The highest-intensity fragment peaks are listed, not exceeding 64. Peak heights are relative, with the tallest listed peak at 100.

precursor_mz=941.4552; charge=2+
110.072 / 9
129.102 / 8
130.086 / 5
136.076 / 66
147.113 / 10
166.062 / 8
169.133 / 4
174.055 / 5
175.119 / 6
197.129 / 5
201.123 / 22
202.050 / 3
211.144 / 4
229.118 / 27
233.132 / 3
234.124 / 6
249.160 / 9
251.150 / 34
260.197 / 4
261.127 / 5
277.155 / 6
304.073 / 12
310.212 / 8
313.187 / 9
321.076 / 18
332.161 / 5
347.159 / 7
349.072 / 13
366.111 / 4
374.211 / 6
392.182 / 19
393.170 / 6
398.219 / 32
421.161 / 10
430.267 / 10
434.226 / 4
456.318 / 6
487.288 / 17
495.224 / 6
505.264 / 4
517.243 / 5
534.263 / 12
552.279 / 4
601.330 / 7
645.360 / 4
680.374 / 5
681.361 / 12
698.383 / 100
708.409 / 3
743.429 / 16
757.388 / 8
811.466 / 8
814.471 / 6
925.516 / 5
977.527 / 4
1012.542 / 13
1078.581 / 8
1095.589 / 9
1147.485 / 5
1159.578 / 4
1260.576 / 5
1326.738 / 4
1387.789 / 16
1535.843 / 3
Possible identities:
1. DLYLW[+31.9898]M[+15.9949]SNIPNGPSVK, high
PTMs: dioxidation on W5 and oxidation on M6 | Error: -1.1 ppm | Share of listed intensity explained: 54% | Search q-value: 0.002
Fragment annotation: 129.102 y1-H2O, 130.086 y1-NH3, 136.076 immonium Y, 147.113 y1, 201.123 a2, 211.144 internal IP, 229.118 b2, 249.160 internal LY-CO, 277.155 internal LY, 332.161 internal LW[+31.9898], 366.111 internal W[+31.9898]M[+15.9949], 392.182 b3, 430.267 y4, 487.288 y5, 495.224 internal YLW[+31.9898], 505.264 b4, 552.279 internal PNGPSV, 601.330 y6, 680.374 y7-H2O, 681.361 y7-NH3, 698.383 y7, 811.466 y8, 925.516 y9, 1012.542 y10, 1159.578 y11

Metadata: Species listed for the study: Spodoptera frugiperda and Trichoplusia ni. Recorded for this sample: strain: Sf21; material: cells; extract: tryptic peptides, high pH reversed-phase prefractionated; method: MaxQuant Andromeda peak list, HCD FTMS. The digest was prepared with trypsin. Charge deconvolution was applied to those fragments whose charge was readable.